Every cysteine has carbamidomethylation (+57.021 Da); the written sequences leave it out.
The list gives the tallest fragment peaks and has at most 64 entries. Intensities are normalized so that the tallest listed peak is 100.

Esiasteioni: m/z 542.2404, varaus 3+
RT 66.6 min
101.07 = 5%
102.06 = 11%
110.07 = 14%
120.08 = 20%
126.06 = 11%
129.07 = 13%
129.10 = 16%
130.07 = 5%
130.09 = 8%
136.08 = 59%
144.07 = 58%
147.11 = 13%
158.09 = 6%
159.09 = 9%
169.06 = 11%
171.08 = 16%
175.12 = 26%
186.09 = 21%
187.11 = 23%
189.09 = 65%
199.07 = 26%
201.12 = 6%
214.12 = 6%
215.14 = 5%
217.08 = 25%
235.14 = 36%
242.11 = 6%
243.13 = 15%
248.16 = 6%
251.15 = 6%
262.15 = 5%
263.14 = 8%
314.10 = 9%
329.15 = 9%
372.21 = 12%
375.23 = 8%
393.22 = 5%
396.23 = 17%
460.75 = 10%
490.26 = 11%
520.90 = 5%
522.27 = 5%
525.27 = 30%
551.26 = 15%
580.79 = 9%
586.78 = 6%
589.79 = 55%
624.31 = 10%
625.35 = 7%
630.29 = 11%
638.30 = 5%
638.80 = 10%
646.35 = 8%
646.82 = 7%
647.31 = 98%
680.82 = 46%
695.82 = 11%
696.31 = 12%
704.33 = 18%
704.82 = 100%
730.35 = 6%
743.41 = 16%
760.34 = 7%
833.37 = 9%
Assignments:
  102.06 E immonium
  120.08 F immonium
  158.09 y1-NH3
  175.12 y1
  189.09 a2
  199.07 b2-H2O
  215.14 internal EI-CO
  217.08 b2
  243.13 internal EI
  314.10 b3-H2O
  393.22 y3
  396.23 y6++
  460.75 y7++
  522.27 y4
  525.27 y8++
  580.79 y9-H2O++
  589.79 y9++
  638.30 y10-H2O++
  638.80 y10-NH3++
  647.31 y10++
  695.82 y11-H2O++
  696.31 y11-NH3++
  704.82 y11++
Proposed peptide: DTDN(+0.98)EEEIREAFR
Est. probability: 99%
Modifications: deamidation on N4 | Formula: C66H101N19O29 | Monoisotopic mass: 1623.7013 Da | Share of listed intensity explained: 50% | Backbone bonds with an ion: 9 of 12 | Measured neutral mass: 1623.699 Da

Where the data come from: Organism of origin: Homo sapiens. The sample: material: saliva; clinical group: healthy; fraction: 8. Enzyme: trypsin. Method used for fragmentation: HCD.